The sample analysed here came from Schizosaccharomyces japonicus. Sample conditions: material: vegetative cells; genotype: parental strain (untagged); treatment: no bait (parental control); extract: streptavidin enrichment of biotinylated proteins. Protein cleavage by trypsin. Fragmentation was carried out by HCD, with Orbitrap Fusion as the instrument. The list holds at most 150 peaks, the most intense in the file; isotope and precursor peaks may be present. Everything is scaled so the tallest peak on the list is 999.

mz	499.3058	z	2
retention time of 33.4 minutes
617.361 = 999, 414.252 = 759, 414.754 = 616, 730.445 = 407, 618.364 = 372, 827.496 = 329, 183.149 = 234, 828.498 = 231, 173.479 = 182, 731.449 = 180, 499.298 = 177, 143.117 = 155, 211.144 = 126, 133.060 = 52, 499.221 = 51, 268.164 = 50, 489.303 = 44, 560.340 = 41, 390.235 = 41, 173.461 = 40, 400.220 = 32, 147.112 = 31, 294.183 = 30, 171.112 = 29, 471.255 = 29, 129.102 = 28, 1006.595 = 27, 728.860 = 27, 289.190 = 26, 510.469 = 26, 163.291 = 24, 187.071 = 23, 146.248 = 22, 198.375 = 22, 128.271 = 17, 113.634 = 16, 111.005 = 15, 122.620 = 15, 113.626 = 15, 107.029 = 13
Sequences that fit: {"GIPLGAVTAAK": "secure, 99%"}
PTMs: none
Chemical formula: C45H80N12O13
Calculated mass: 996.5968 Da
Precursor error: +0.3 ppm
Bonds covered: 8 of 10
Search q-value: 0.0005
Taxon: Schizosaccharomyces japonicus
Measured neutral mass: 996.597 Da
Order not fixed by the main ion series: G1-I2
Ions assigned: y1-H2O at 129.102 | a2 at 143.117 | y1 at 147.112 | b2 at 171.112 | int IP-CO at 183.149 | int IP at 211.144 | b3 at 268.164 | y3 at 289.190 | y4 at 390.235 | y9++ at 414.252 | y9++ iso1 at 414.754 | y5 at 489.303 | y6 at 560.340 | y7 at 617.361 | y7 iso1 at 618.364 | y8 at 730.445 | y8 iso1 at 731.449 | y9 at 827.496 | y9 iso1 at 828.498